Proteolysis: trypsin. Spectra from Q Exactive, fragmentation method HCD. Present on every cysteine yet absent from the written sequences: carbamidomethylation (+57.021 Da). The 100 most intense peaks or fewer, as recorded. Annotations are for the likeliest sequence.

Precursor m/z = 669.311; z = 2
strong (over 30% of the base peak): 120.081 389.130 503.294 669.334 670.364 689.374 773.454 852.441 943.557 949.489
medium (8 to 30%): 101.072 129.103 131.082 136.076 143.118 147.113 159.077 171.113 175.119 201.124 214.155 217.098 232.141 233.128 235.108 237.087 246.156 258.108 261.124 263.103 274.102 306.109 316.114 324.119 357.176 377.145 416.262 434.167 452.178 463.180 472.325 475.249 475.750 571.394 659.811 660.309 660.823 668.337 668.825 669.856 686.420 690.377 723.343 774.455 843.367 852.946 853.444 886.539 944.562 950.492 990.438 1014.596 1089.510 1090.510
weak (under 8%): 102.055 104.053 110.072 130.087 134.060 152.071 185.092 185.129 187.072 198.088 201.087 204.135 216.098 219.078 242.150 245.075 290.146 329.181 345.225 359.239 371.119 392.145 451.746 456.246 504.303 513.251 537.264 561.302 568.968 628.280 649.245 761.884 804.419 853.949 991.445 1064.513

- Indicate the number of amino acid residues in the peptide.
  It has 12 residues.

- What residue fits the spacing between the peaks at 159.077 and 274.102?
  The difference is 115.025, which corresponds to aspartate (D), residue mass 115.027.

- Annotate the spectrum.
  y1: 175.119
y2: 232.141
y3: 345.225
y4: 416.262
y5: 503.294
y6: 689.374
y7: 852.441
y8: 949.489
y8(2+): 475.249
y9: 1064.513
b2: 159.077
b3: 274.102
b4: 389.130
b6: 649.245
b4-H2O: 371.119
a2: 131.082
internal AIG: 242.150
internal SAIG: 329.181
immonium Y: 136.076
y8(2+) isotope: 475.750
y6 isotope: 690.377
y7 isotope: 853.444
y8 isotope: 950.492

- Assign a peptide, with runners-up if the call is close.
  1. TGDDPYWSAIGR: 99%